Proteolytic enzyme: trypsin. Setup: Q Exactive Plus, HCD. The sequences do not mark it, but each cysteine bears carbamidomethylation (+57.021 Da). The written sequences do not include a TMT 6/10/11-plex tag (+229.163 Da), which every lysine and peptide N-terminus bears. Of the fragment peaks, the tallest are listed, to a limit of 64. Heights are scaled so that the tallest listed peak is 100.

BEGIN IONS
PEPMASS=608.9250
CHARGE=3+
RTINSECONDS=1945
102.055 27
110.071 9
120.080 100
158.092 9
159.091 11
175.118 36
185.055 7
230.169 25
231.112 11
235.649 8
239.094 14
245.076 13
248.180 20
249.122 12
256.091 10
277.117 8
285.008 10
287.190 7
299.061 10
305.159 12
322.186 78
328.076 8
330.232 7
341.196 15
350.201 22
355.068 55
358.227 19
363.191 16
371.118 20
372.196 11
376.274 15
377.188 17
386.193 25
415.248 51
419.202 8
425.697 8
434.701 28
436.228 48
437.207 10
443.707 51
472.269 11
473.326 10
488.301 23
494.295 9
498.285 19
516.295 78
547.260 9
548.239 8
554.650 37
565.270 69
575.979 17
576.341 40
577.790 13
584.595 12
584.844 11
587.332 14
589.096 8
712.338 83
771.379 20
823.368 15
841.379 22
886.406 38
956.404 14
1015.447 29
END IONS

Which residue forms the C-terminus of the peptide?
R, arginine.

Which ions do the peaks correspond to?
102.055 is imm. E, 120.080 is imm. F, 158.092 is y1-NH3, 175.118 is y1, 230.169 is intact tag, 245.076 is int(DE), 249.122 is int(EF-CO), 277.117 is int(EF), 287.190 is b1, 305.159 is y2-NH3, 322.186 is y2, 330.232 is a2, 358.227 is b2, 415.248 is b3, 419.202 is y3-NH3, 436.228 is y3, 488.301 is a4, 498.285 is b4-H2O, 516.295 is b4, 547.260 is y4-H2O, 548.239 is y4-NH3, 565.270 is y4, 587.332 is b5, 712.338 is y5, 771.379 is b7-H3PO4, 823.368 is y6-H2O, 841.379 is y6, 886.406 is b8-H3PO4, 956.404 is y7, 1015.447 is b9-H3PO4

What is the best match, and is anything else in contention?
#1 GAGTAS[+79.9663]DDEFENFR [very strong]

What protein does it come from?
E3 ubiquitin-protein ligase HUWE1 isoform X1 (huwe1, A0AC58IK23), residues 1985 to 1998.